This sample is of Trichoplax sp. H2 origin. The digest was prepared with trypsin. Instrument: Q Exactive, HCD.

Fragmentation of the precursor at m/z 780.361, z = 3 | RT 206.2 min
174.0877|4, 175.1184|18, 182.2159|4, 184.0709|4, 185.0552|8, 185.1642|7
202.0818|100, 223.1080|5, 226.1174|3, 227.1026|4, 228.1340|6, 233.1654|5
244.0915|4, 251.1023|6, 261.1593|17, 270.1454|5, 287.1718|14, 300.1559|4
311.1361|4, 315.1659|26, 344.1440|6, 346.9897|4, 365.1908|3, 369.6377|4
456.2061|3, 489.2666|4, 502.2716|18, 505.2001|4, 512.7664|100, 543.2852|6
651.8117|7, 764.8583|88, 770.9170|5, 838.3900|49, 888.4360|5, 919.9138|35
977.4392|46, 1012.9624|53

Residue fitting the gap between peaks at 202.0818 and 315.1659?
That is a gap of 113.0841, so it matches leucine or isoleucine (L/I) (residue mass 113.0841).

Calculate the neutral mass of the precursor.
Neutral mass = 3 × (m/z − 1.00728) = 2338.061 Da.

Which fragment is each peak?
174.0877 a2, 175.1184 y1, 184.0709 b2-H2O, 185.0552 b2-NH3, 202.0818 b2, 227.1026 int(PE), 228.1340 int(NI), 287.1718 a3, 300.1559 int(IAD), 311.1361 int(YF), 315.1659 b3, 502.2716 y5, 512.7664 y10(2+), 651.8117 y12(2+), 764.8583 y14(2+), 838.3900 y15(2+), 977.4392 y17(2+), 1012.9624 y18(2+)

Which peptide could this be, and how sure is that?
  SNIADYFPEYDGPPRDAQAGR [99%]

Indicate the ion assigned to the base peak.
The signal at m/z 202.0818 is annotated b2: the first 2 residues (SN), charge 1+.

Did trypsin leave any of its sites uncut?
1, C-terminal to R15.

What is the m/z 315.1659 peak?
m/z 315.1659 = b3; the first 3 residues (SNI), charge 1+.

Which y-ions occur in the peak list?
y1, y5, y10, y12, y14, y15, y17 and y18.